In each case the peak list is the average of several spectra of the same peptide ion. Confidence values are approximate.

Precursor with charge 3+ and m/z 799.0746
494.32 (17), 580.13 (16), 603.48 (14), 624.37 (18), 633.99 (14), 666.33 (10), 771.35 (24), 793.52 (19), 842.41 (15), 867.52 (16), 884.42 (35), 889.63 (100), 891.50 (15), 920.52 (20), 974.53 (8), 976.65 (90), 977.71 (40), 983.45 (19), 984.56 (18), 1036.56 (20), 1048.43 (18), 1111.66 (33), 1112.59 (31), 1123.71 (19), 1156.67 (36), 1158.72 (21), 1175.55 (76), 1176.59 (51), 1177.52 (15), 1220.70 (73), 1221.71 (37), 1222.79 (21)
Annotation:
b7: 771.35
b8: 884.42
y8: 889.63
y9: 976.65
y9 isotope: 977.71
y10: 1123.71
b10: 1175.55
b10 isotope: 1176.59
y11: 1220.70
y11 isotope: 1221.71
Likeliest peptide: GNDM(ox)ISHLYQPM(ox)SPSVLNL(+6)IK
P(correct): 0.90
Elemental formula: C98[13C]6H169N27O33S2
Explained intensity: 57%
Bonds covered: 6 of 20
Species: Escherichia coli

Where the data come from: The sample analysed here came from Escherichia coli. Ion dissociation was performed by HCD. Fragment tolerance: 0.5 m/z.